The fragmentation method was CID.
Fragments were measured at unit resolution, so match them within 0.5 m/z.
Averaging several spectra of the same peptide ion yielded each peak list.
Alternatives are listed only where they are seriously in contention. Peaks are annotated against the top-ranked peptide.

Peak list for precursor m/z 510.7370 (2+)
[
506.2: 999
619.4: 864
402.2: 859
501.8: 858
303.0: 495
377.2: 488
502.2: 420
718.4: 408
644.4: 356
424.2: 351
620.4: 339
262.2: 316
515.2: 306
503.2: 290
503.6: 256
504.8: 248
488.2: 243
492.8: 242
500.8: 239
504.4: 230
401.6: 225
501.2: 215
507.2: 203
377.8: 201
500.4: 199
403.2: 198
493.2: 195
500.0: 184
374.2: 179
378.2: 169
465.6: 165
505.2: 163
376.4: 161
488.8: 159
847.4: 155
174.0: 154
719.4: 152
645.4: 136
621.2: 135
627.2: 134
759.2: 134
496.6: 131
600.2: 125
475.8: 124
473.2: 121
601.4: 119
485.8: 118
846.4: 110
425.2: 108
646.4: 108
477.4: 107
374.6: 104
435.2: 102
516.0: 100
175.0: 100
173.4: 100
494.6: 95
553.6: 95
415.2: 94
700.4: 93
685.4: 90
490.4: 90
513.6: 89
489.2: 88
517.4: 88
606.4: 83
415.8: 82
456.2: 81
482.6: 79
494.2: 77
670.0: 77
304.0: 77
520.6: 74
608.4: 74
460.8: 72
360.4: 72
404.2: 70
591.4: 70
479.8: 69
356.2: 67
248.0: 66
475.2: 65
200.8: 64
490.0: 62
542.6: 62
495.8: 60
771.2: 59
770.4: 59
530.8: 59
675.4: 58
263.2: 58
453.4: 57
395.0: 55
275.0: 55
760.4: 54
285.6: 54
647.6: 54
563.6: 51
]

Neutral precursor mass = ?
1019.459 Da, obtained as 2 × (m/z − 1.00728).

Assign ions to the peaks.
y2 at 262.2 | y3 at 377.2 | y4 at 506.2 | y5 at 619.4 | y6 at 718.4 | y7 at 847.4 | y7++ at 424.2 | b1 at 174.0 | b2 at 303.0 | b3 at 402.2 | b4 at 515.2 | b5 at 644.4 | b7 at 846.4 | y4-H2O at 488.2 | y6-H2O at 700.4 | a3 at 374.2 | precursor-H2O++ at 501.8 | b3 iso1 at 403.2 | y4 iso1 at 507.2 | y5 iso1 at 620.4 | b5 iso1 at 645.4 | y6 iso1 at 719.4

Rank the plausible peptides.
- (ac)-MEVIEDSR [firm]

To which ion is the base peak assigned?
The identity of the m/z 506.2 peak is y4: the last 4 residues (EDSR), charge 1+.

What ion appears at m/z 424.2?
m/z 424.2 is due to y7++, that is, the last 7 residues (EVIEDSR), charge 2+.

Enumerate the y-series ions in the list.
y2, y3, y4, y5, y6 and y7.

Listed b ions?
b1, b2, b3, b4, b5 and b7.